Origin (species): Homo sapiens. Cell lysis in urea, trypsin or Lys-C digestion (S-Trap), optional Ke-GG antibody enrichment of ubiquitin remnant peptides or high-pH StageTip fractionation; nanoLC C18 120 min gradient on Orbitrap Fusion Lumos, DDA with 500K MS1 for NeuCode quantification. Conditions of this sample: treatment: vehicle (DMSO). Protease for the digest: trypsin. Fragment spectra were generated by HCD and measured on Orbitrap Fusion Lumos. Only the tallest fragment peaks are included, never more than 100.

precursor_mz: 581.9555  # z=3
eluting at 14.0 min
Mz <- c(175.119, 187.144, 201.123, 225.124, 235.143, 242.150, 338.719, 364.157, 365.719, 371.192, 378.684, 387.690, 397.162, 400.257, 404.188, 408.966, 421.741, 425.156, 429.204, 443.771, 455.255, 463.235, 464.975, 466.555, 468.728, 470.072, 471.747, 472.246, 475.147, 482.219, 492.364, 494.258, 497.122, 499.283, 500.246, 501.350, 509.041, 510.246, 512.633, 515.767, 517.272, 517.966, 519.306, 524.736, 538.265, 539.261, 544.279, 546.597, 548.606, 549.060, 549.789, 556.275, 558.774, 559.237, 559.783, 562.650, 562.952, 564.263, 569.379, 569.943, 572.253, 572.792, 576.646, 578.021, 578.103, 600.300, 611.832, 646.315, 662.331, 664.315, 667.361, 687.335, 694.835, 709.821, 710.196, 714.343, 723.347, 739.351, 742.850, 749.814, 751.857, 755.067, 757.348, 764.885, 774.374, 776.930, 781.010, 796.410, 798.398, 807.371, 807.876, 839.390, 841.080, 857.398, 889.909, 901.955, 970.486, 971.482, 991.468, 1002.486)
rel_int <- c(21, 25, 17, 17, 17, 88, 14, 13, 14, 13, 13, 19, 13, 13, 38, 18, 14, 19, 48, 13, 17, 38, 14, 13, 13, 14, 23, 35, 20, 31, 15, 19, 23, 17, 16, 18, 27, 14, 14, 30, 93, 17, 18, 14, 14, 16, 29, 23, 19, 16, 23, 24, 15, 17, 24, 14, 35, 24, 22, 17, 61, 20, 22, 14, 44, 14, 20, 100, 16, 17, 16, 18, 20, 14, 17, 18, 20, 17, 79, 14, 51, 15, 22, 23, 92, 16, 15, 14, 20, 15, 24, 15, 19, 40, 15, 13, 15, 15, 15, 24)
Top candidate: LQEK(gg)EDLQELNDR
Confidence in the match: very strong, 99%
Mods: a diglycine remnant of ubiquitin on K4
Formula: C71H118N22O29
Calculated mass: 1742.8435 Da
Error: +0.7 ppm
From protein: Prelamin-A/C (LMNA, P02545)
Residues: 29-41
Organism: Homo sapiens
Order not fixed by the main ion series: L1-Q2, K4-E5, N11-D12
Peak annotations: 646.315 (y5) | 517.272 (y4) | 774.374 (y6) | 242.150 (b2) | 742.850 (y11-H2O^2+) | 751.857 (y11^2+) | 429.204 (b6^2+) | 857.398 (b6) | 404.188 (y3) | 807.876 (y12-NH3^2+ isotope) | 1002.486 (y8) | 757.348 (y6-NH3) | 175.119 (y1) | 387.690 (y6^2+) | 687.335 (y10^2+) | 225.124 (b2-NH3) | 500.246 (y4-NH3) | 971.482 (b7 isotope) | 970.486 (b7) | 839.390 (b6-H2O) | 807.371 (y12-NH3^2+) | 600.300 (internal K(gg)EDL) | 378.684 (y6-H2O^2+) | 371.192 (b3)